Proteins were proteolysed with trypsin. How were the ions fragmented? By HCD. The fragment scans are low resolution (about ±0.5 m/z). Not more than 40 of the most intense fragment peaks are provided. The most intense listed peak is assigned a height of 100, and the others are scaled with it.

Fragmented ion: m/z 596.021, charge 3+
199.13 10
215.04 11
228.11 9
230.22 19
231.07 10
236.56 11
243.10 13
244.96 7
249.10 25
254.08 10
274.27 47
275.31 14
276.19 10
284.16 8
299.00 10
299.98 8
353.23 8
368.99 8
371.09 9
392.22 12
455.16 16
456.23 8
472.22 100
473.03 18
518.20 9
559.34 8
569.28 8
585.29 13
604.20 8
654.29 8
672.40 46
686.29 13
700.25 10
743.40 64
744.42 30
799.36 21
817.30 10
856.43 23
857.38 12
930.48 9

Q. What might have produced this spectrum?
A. {"LEQFVSILIASIPLSR": "99%"}

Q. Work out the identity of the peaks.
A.
mz,ion
472.22,y4
236.56,y4^2
585.29,y5
672.40,y6
743.40,y7
856.43,y8
243.10,b2
371.09,b3
518.20,b4
817.30,b7
930.48,b8
244.96,y2-NH3
654.29,y6-H2O
353.23,b3-H2O
686.29,b6-H2O
799.36,b7-H2O
215.04,a2
473.03,y4 13C
744.42,y7 13C
857.38,y8 13C

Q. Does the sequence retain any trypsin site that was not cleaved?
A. No site was missed.